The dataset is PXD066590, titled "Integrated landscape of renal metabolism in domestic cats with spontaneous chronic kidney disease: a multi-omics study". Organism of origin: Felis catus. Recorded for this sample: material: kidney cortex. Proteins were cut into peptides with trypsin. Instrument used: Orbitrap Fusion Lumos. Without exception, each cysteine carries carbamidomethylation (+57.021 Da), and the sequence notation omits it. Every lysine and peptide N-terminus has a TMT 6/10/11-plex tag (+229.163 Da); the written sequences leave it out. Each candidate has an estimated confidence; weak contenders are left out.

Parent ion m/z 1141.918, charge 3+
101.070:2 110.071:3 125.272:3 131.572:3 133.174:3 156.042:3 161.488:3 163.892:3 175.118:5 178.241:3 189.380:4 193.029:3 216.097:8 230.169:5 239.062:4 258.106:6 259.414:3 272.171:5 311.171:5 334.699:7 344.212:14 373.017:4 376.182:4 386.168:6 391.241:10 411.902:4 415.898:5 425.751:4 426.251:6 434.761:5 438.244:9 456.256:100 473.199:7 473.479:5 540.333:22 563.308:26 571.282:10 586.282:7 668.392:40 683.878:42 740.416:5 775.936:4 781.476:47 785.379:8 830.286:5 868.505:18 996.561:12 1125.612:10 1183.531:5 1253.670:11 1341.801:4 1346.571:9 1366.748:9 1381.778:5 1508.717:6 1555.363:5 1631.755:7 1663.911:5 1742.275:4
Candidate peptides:
1) NPVQISQEQLLALETALYCTHVDDPSPR (99%)
Modified residues: only the fixed ones
Monoisotopic mass: 3422.7343 Da
Intensity explained: 63%
Measured neutral mass: 3422.732 Da
Order taken from the database: P2-V3, L11-E14, T15-L17, Y18-H21, V22-D23, P25-S26
Marked peaks: 101.07 imm(Q), 110.07 imm(H), 175.12 y1, 216.10 int SQ, 230.17 tag ion, 258.11 int QE, 272.17 y2, 344.21 b1, 386.17 int QEQ, 438.24 y4-H2O, 456.26 y4, 473.20 int SQEQ, 540.33 b3, 571.28 y5, 668.39 b4, 781.48 b5, 785.38 y7, 868.51 b6, 996.56 b7, 1125.61 b8, 1253.67 b9, 1346.57 y11, 1366.75 b10, 1631.76 y14